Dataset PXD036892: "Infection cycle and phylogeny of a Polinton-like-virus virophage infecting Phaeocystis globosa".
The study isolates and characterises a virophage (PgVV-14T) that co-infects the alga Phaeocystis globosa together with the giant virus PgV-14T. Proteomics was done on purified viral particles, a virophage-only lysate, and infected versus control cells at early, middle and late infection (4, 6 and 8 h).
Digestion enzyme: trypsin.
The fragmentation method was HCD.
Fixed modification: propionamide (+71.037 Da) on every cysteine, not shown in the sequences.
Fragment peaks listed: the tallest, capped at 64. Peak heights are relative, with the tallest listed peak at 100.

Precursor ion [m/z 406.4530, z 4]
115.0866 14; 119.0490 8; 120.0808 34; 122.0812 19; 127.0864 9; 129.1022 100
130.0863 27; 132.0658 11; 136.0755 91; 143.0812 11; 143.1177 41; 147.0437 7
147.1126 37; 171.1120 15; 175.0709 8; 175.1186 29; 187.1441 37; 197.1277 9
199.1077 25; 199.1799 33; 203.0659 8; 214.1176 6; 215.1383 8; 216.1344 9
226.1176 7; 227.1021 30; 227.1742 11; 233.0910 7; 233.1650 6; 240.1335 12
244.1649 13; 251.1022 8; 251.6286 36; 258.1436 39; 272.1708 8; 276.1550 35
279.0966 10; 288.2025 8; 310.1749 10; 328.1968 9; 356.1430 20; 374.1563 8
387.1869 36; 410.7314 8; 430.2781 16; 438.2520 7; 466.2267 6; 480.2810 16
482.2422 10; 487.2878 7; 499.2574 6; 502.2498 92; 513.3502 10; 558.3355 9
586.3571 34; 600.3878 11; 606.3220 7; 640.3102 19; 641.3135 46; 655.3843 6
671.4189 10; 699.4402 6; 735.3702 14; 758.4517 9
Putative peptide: SKKFDEIDSAPEEK, probability 0.99
PTMs: none
Calculated monoisotopic mass: 1621.7835 Da
Mass error: -0.4 ppm
Backbone bonds with an ion: 7 of 13
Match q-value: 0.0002
From protein: Elongation factor Tu, chloroplastic (tufA, A0A891ZN32)
Stretches of unproven order: S1-K2, K3-D5, I7-D8, S9-A10, P11-E12
Fragment annotation:
imm F: 120.0808
y1-18: 129.1022
y1-17: 130.0863
y1: 147.1126
b2-17: 199.1077
b2: 216.1344
y4^2+: 251.6286
y2-18: 258.1436
y2: 276.1550
int(PEE): 356.1430
y3-18: 387.1869
b8^2+: 482.2422
y4: 502.2498
b5: 606.3220
b6: 735.3702